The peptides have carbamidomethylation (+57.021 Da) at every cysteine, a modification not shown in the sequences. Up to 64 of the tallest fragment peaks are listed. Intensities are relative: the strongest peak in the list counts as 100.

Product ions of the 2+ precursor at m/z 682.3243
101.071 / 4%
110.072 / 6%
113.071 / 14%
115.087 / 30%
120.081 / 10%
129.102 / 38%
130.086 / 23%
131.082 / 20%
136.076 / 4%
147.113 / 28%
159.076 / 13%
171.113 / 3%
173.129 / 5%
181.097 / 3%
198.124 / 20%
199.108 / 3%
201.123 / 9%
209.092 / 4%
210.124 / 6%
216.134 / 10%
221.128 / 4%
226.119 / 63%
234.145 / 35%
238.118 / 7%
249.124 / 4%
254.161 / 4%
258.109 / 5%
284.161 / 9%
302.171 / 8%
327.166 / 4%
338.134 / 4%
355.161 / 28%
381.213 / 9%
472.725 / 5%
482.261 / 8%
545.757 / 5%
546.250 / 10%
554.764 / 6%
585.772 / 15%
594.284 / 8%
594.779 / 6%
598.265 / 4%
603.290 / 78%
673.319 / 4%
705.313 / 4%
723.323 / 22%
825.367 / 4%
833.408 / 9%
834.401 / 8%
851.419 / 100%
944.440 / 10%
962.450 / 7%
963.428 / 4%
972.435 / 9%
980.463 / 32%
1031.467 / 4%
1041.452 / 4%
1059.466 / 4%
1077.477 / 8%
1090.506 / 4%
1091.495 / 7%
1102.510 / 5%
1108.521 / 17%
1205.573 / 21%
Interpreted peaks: 147.113 [y(1)], 234.145 [y(2)], 381.213 [y(3)], 598.265 [y(5)], 851.419 [y(7)], 980.463 [y(8)], 1108.521 [y(9)], 554.764 [y(9)++], 1205.573 [y(10)], 603.290 [y(10)++], 159.076 [b(2)], 129.102 [y(1)-H2O], 130.086 [y(1)-NH3], 216.134 [y(2)-H2O], 833.408 [y(7)-H2O], 962.450 [y(8)-H2O], 963.428 [y(8)-NH3], 1090.506 [y(9)-H2O], 1091.495 [y(9)-NH3], 545.757 [y(9)-H2O++], 546.250 [y(9)-NH3++], 594.284 [y(10)-H2O++], 594.779 [y(10)-NH3++], 238.118 [b(3)-H2O], 131.082 [a(2)], 673.319 [p-H2O++], 171.113 [internal TP-CO], 181.097 [internal TP-H2O], 198.124 [internal PQ-CO], 199.108 [internal TP], 226.119 [internal PQ], 254.161 [internal PR], 258.109 [internal QE], 327.166 [internal TPQ], 355.161 [internal PQE], 705.313 [internal PRCGFS], 101.071 [immonium Q], 120.081 [immonium F]
Best hit: GTPQEPRCGFSK (high)
Molecular formula: C57H90N18O19S
Precursor error: -0.7 ppm
Intensity explained: 76%
From protein: Glutaredoxin-3 (Glrx3, Q9CQM9)
Protein positions: 154-165
Species: Mus musculus
Precursor neutral mass: 1362.634 Da
Order not fixed by the main ion series: G1-T2, P6-R7, C8-G9

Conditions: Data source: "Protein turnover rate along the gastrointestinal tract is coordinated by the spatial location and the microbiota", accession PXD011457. Sample origin: Mus musculus. Sample conditions: fraction: SAX fraction pH 11. The digest was prepared with trypsin. Note that fragmentation was by HCD.